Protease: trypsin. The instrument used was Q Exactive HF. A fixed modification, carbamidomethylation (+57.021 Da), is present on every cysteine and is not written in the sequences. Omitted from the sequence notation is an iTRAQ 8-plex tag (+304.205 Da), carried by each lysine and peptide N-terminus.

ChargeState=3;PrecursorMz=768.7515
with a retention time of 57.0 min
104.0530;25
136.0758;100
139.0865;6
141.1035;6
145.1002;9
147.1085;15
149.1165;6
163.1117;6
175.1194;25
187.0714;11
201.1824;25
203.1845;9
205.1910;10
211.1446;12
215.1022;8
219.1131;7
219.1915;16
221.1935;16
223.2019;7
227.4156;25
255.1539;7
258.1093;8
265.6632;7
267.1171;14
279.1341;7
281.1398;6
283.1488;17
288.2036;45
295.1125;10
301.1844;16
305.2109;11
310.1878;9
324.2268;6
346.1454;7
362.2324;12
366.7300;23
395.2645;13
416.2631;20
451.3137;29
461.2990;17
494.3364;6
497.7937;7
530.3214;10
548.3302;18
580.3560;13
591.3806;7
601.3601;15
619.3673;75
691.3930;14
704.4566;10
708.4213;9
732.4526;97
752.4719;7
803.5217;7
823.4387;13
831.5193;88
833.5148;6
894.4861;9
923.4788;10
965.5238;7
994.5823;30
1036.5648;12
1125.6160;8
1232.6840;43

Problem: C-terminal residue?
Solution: Lysine, written K.

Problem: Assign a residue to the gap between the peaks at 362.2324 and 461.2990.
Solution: The residue mass of valine (V) is 99.0684, which matches the gap of 99.0666.

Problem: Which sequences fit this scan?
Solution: GVSAIVYMVDAADQEK - 0.99

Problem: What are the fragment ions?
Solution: 451.3137 y1; 580.3560 y2; 708.4213 y3; 823.4387 y4; 894.4861 y5; 965.5238 y6; 362.2324 b1; 461.2990 b2; 548.3302 b3; 619.3673 b4; 732.4526 b5; 831.5193 b6; 994.5823 b7; 1125.6160 b8; 691.3930 y3-NH3; 530.3214 b3-H2O; 601.3601 b4-H2O; 704.4566 a5; 803.5217 a6; 187.0714 int DA; 215.1022 int VD; 104.0530 immonium M; 136.0758 immonium Y; 305.2109 tag ion

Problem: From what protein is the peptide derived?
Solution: ARF like GTPase 8A (ARL8A, A0A452DPE1), residues 88 to 103.

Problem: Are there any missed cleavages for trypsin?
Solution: Zero missed sites.

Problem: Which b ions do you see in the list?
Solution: b1, b2, b3, b4, b5, b6, b7 and b8.